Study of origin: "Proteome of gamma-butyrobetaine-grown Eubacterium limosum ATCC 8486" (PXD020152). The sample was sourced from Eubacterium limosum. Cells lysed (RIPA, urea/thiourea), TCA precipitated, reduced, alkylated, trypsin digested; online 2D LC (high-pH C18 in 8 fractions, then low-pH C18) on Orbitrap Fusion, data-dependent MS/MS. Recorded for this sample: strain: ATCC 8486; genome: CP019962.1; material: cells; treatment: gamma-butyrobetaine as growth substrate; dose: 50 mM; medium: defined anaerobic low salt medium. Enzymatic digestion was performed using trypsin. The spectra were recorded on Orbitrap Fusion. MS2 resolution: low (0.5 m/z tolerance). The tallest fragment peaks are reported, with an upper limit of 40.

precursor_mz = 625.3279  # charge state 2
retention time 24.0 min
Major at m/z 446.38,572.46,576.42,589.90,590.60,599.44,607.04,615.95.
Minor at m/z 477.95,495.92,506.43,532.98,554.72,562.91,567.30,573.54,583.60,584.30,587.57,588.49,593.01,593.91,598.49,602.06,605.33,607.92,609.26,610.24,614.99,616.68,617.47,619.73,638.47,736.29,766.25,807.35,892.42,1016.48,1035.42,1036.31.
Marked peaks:
precursor-18^2+: 615.95
y7: 736.29
y8: 807.35
b10: 1016.48
y10: 1035.42
Sequence: ITDLAQAM(+15.99)GVSK
Certainty: very likely
Competing matches: none
Modified residues: oxidation on M8; Backbone bonds with an ion: 4 of 11; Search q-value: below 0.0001; Precursor neutral mass: 1248.641 Da